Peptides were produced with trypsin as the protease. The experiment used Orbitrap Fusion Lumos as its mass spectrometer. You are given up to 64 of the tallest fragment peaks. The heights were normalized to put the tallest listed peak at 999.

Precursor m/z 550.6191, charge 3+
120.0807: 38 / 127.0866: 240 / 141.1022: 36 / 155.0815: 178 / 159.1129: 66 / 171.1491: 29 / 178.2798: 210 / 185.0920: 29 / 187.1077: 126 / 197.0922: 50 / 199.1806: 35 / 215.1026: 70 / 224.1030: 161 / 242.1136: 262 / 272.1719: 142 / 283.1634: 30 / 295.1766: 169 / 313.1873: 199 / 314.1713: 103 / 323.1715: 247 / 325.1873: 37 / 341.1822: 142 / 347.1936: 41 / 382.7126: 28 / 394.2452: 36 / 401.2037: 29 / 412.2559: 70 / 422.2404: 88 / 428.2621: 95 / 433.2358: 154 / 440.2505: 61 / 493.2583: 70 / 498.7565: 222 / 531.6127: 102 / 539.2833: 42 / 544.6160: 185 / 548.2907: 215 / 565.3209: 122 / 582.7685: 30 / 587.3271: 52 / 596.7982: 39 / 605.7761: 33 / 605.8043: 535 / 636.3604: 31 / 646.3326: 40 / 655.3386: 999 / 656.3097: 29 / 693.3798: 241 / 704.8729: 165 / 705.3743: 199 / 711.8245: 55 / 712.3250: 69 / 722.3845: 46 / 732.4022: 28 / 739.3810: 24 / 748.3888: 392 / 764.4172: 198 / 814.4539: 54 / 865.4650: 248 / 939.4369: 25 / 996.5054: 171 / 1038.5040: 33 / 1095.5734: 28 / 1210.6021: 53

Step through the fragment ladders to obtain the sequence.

Precursor at m/z 550.6191 and 3+, hence neutral mass 1648.835 Da.

We read the y series from the C-terminus, starting from water plus a proton (19.018):
y2 272.1719: +253.1541 = a mass that would fit P + R
y ion 428.2621: +156.0902 = a mass that would fit R, or G + V
y ion 565.3209: +137.0588 = H
y ion 636.3604: +71.0395 = A
y ion 693.3798: +57.0194 = G
y ion 764.4172: +71.0374 = A
y ion 865.4650: +101.0478 = T
y ion 996.5054: +131.0404 = M
y ion 1095.5734: +99.0680 = V
y ion 1210.6021: +115.0287 = D
From the last y ion to the whole peptide (MH+): 439.24 = an open gap

b ions in order from the N-terminus, measured from a proton (1.007):
b2 155.0815: +154.0742 = a mass that would fit G + P
b3 242.1136: +87.0321 = S
b4 341.1822: +99.0686 = V
b5 440.2505: +99.0683 = V

That gives <gap 154.0742>SVVDVMTAGAH<gap 156.0902><gap 253.1541>; these steps do not settle the rest.

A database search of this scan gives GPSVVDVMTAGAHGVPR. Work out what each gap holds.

154.0742: GP, 154.074 by calculation
156.0902: GV, 156.090 by calculation
253.1541: PR, 253.154 by calculation
Total: 1648.836 Da calculated, 1648.835 Da from the precursor.

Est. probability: 99%
Explained peaks:
127.0866 a2
155.0815 b2
159.1129 internal SV-CO
185.0920 internal PS
187.1077 internal SV
215.1026 internal VD
224.1030 b3-H2O
242.1136 b3
272.1719 y2
283.1634 y5 2+
313.1873 a4
314.1713 internal VVD
323.1715 b4-H2O
341.1822 b4
347.1936 y7 2+
382.7126 y8 2+
401.2037 internal SVVD
412.2559 a5
422.2404 b5-H2O
428.2621 y4
433.2358 y9 2+
440.2505 b5
498.7565 y10 2+
531.6127 y16 3+
539.2833 y11-H2O 2+
544.6160 p-H2O 3+
548.2907 y11 2+
565.3209 y5
596.7982 y12-H2O 2+
605.8043 y12 2+
636.3604 y6
646.3326 y13-H2O 2+
655.3386 y13 2+
693.3798 y7
704.8729 y14 2+
705.3743 y14 2+ isotope
739.3810 y15-H2O 2+
748.3888 y15 2+
764.4172 y8
865.4650 y9
996.5054 y10
1095.5734 y11
1210.6021 y12